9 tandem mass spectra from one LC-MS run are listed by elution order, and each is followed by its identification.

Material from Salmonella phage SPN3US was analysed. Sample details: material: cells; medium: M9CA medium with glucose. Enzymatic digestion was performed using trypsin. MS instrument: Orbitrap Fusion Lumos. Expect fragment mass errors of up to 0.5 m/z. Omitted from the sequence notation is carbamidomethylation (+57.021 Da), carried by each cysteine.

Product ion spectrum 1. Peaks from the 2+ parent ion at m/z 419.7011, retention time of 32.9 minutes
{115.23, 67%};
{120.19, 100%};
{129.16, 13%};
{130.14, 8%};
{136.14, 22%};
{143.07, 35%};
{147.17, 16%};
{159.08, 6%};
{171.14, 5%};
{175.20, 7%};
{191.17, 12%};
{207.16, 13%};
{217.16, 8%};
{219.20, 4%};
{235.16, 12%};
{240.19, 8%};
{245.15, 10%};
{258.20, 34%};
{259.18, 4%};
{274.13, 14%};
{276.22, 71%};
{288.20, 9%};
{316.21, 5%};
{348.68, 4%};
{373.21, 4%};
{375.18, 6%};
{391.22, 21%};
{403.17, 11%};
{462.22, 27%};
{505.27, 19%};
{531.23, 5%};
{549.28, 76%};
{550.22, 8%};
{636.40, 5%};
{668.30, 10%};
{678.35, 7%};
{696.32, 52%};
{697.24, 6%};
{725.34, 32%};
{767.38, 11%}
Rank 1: AAFSADEK 99%
Observed mass: 837.388 Da
Fragment matches: 147.17 = y_1, 276.22 = y_2, 391.22 = y_3, 462.22 = y_4, 549.28 = y_5, 696.32 = y_6, 348.68 = y_6^2, 767.38 = y_7, 143.07 = b_2, 129.16 = y_1-18, 258.20 = y_2-18, 373.21 = y_3-18, 531.23 = y_5-18, 678.35 = y_6-18, 375.18 = y_7-18^2, 115.23 = a_2, 120.19 = imm(F), 550.22 = y_5+i, 697.24 = y_6+i

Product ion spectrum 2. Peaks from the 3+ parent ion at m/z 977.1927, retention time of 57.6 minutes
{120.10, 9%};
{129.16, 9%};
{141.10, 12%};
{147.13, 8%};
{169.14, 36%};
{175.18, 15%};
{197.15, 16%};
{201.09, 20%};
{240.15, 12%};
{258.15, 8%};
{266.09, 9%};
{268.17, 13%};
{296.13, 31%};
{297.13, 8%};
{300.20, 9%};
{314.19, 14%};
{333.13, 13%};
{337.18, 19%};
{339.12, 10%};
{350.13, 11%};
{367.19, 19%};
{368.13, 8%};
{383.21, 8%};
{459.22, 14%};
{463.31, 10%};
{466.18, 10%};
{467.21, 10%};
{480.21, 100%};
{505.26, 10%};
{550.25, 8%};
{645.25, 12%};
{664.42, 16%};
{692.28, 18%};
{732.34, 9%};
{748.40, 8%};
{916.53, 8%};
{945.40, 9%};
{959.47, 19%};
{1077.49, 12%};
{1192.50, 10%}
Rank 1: FGQQEAAPVVAPAPAPAPEVQTKHFTLK 90%
Observed mass: 2928.556 Da
Fragment matches: 147.13 = y_1, 645.25 = y_5, 664.42 = y_11^2, 748.40 = y_13^2, 916.53 = y_17^2, 333.13 = b_3, 296.13 = b_5^2, 732.34 = b_7, 129.16 = y_1-18, 120.10 = imm(F)

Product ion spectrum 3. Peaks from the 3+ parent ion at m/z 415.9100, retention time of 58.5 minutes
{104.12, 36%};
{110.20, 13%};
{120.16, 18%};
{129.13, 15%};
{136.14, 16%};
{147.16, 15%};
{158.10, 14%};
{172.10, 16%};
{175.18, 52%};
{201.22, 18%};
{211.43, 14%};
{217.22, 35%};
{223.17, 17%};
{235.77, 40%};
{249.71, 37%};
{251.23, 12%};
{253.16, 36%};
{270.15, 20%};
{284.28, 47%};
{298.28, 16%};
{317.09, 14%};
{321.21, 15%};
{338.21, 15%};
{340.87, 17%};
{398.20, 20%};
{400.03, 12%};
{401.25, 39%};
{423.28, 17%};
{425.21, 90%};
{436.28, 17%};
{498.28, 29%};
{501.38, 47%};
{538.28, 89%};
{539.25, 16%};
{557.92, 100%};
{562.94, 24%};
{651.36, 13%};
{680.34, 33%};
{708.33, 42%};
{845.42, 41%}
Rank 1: MLRPPLLSYR 99%
Species: Salmonella phage; Observed mass: 1244.708 Da
Fragment matches: 175.18 = y_1, 338.21 = y_2, 425.21 = y_3, 538.28 = y_4, 651.36 = y_5, 845.42 = y_7, 423.28 = y_7^2, 501.38 = y_8^2, 557.92 = y_9^2, 401.25 = b_3, 201.22 = b_3^2, 498.28 = b_4, 249.71 = b_4^2, 298.28 = b_5^2, 708.33 = b_6, 158.10 = y_1-17, 321.21 = y_2-17, 217.22 = a_2, 104.12 = imm(M), 136.14 = imm(Y), 539.25 = y_4+i

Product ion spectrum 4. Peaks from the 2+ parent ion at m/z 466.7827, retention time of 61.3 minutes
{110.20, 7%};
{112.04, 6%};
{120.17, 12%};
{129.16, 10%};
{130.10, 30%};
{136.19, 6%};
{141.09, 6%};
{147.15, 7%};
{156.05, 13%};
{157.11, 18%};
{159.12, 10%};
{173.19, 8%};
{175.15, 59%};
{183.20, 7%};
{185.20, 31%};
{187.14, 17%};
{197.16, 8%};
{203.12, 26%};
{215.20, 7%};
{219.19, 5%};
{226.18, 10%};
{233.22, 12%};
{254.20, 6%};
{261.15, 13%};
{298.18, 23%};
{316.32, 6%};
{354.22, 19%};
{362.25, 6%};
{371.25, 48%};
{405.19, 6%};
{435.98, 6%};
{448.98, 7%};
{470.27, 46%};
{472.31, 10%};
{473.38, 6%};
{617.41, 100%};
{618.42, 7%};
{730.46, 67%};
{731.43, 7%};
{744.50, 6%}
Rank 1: TTLFVPVR 99%
Observed mass: 931.551 Da
Fragment matches: 371.25 = y_3, 470.27 = y_4, 617.41 = y_5, 730.46 = y_6, 203.12 = b_2, 316.32 = b_3, 157.11 = y_1-18, 354.22 = y_3-17, 185.20 = b_2-18, 298.18 = b_3-18, 175.15 = y_1 or a_2, 120.17 = imm(F), 618.42 = y_5+i, 731.43 = y_6+i

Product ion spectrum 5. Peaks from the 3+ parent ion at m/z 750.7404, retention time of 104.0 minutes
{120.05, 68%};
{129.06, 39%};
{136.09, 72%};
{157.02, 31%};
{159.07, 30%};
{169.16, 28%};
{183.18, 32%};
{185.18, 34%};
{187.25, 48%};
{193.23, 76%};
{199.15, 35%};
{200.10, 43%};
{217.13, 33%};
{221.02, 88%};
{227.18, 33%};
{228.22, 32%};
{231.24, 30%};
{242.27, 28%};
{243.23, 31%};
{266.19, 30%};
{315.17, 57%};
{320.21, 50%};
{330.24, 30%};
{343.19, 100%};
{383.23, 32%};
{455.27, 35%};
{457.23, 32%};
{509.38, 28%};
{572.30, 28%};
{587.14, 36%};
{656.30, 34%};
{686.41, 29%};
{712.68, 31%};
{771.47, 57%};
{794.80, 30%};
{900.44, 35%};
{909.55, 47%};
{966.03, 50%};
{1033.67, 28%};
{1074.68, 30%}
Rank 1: GYVLNDITDLLFDDKGKPVK 90%
Species: Salmonella phage; Observed mass: 2249.199 Da
Fragment matches: 343.19 = y_3, 656.30 = y_6, 771.47 = y_7, 1033.67 = y_9, 383.23 = y_10^3, 794.80 = y_14^2, 909.55 = y_16^2, 966.03 = y_17^2, 221.02 = b_2, 320.21 = b_3, 129.06 = y_1-18, 120.05 = imm(F), 136.09 = imm(Y)

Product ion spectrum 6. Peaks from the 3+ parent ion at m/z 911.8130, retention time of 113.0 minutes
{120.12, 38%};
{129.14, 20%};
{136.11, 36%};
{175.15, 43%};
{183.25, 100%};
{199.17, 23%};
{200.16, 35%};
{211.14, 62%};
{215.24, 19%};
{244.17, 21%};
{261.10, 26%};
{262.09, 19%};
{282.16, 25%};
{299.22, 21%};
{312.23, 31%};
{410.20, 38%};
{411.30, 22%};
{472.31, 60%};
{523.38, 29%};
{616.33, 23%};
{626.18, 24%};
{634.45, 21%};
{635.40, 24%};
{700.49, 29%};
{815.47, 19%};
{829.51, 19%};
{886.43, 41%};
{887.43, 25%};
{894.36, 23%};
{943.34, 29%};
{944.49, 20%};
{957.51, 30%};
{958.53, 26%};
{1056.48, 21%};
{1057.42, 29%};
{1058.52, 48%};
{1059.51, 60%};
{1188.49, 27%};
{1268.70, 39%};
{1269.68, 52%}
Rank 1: QVEM[+15.9949]EFYLPIAQPLTAGELDALIR 90%
Observed mass: 2732.417 Da
Fragment matches: 175.15 = y_1, 472.31 = y_4, 700.49 = y_6, 829.51 = y_7, 886.43 = y_8, 957.51 = y_9, 1058.52 = y_10, 1268.70 = y_12, 943.34 = b_7, 1056.48 = b_8, 211.14 = b_2-17, 200.16 = a_2, 120.12 = imm(F), 136.11 = imm(Y), 887.43 = y_8+i, 944.49 = b_7+i

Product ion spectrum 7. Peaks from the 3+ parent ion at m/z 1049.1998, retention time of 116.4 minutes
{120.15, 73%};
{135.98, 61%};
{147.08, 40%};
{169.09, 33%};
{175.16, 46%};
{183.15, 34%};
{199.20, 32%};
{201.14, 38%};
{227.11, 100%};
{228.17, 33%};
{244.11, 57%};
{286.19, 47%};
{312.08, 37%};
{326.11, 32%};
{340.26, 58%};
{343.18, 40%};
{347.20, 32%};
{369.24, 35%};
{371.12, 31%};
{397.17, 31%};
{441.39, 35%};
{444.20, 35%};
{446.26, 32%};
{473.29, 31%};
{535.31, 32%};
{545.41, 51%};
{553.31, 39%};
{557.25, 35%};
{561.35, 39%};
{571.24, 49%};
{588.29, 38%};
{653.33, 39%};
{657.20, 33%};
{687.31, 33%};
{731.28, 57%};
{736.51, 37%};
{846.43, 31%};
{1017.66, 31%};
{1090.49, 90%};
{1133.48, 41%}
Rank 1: ALLCQALM[+15.9949]SEPELLILDEPFDGLDVTAR 90%
Observed mass: 3144.578 Da
Fragment matches: 175.16 = y_1, 347.20 = y_3, 446.26 = y_4, 561.35 = y_5, 731.28 = y_7, 846.43 = y_8, 1090.49 = y_10, 657.20 = b_6, 1133.48 = b_10, 120.15 = imm(F)

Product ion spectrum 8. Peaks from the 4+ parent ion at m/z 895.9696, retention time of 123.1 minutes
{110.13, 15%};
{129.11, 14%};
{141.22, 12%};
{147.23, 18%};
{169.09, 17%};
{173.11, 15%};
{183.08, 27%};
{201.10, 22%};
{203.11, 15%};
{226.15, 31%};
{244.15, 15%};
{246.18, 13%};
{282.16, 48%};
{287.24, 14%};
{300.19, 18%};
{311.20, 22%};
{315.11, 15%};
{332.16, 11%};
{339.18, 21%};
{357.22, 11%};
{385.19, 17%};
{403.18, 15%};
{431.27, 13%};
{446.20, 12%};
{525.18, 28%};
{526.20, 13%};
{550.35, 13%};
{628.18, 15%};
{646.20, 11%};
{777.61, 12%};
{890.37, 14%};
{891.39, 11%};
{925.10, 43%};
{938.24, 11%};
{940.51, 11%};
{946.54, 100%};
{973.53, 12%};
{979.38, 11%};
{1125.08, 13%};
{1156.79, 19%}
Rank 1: VTVMASGVPAGLGEPVFDRLDADIAHALM[+15.9949]SINAVK 90%
Observed mass: 3579.849 Da
Fragment matches: 147.23 = y_1, 246.18 = y_2, 446.20 = y_8^2, 550.35 = y_10^2, 1156.79 = y_21^2, 890.37 = y_25^3, 946.54 = y_27^3, 979.38 = y_28^3, 201.10 = b_2, 300.19 = b_3, 646.20 = b_7, 129.11 = y_1-18, 183.08 = b_2-18, 282.16 = b_3-18, 628.18 = b_7-18, 173.11 = a_2, 403.18 = a_4, 431.27 = y_4 or b_4, 110.13 = imm(H)

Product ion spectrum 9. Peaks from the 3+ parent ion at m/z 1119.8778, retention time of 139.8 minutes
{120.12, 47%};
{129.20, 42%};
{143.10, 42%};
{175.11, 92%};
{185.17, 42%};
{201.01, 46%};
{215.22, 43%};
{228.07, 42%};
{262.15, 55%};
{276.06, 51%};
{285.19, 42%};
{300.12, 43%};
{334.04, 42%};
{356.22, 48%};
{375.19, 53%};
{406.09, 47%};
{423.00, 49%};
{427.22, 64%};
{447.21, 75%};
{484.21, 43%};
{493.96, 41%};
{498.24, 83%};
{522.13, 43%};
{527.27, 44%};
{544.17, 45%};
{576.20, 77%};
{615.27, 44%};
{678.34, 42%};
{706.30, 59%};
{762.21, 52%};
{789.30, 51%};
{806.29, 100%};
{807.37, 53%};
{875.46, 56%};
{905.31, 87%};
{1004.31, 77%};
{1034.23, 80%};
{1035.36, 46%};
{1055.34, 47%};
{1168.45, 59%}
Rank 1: KMDAFIQYGIVAGVQAMQDSGLEVTEENASR 90%
Observed mass: 3356.612 Da
Fragment matches: 175.11 = y_1, 262.15 = y_2, 447.21 = y_4, 576.20 = y_5, 806.29 = y_7, 905.31 = y_8, 375.19 = b_3, 706.30 = b_6, 1034.23 = b_19^2 or y_9, 120.12 = imm(F), 807.37 = y_7+i